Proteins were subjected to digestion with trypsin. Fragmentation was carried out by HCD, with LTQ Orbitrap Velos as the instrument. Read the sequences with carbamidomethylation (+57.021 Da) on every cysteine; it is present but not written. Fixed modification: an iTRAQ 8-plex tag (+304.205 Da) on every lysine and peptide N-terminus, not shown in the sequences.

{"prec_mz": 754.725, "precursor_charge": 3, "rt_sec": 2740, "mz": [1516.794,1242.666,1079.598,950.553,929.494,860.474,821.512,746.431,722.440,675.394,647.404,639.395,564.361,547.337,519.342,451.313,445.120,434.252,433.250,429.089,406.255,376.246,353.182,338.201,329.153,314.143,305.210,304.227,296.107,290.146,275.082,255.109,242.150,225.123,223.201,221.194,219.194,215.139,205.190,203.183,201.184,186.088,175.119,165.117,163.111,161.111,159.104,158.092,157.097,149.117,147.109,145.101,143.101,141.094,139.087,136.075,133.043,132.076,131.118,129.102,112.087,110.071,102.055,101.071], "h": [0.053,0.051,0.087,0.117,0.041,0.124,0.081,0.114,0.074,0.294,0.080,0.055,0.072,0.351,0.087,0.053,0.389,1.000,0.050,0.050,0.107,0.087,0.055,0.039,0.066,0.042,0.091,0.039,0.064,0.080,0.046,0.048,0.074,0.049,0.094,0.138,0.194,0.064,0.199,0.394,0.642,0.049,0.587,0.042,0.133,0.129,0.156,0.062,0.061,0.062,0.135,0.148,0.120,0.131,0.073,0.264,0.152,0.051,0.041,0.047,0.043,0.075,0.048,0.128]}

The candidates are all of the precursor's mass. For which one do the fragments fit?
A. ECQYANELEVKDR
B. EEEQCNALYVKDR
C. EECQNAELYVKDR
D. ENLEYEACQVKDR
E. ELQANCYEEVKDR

Answer: E, ELQANCYEEVKDR.

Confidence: 99%
Assigned peaks: immonium Q 101.071; immonium E 102.055; immonium R-NH3 112.087; immonium C(cam) 133.043; immonium Y 136.075; y1-NH3 158.092; y1 175.119; int(AN) 186.088; int(LQ) 242.150; int(NC) 275.082; y2 290.146; tag ion 305.210; int(QAN) 314.143; a1 406.255; b1 434.252; a2 519.342; b2 547.337; a3 647.404; b3 675.394; y3 722.440; b4 746.431; y4 821.512; b5 860.474; y5 950.553; y6 1079.598; y7 1242.666